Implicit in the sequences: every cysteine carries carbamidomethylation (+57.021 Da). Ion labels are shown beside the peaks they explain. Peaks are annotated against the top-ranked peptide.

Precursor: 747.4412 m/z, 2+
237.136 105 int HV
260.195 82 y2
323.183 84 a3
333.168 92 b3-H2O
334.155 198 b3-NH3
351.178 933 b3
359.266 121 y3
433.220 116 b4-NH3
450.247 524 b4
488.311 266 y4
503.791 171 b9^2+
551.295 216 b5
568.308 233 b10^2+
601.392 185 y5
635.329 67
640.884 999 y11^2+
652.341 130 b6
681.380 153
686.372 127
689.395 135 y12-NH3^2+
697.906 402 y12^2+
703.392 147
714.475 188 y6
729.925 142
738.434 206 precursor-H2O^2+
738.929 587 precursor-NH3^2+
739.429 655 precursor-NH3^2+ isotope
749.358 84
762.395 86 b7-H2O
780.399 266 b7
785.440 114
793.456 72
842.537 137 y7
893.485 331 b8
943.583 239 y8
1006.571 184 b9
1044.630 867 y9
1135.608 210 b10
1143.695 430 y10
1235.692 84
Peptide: VNHVTTQLIEVIK
Estimated probability: 0.99
PTMs: none
Precursor mass error: +4.4 ppm
Explained intensity: 90%
Bond coverage: 11 of 12
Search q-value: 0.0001
Measured neutral mass: 1492.868 Da
Order not shown by the fragments: I12-K13

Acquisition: Sample: Adineta vaga. The peptides come from proteins digested with trypsin. Acquired on timsTOF Pro.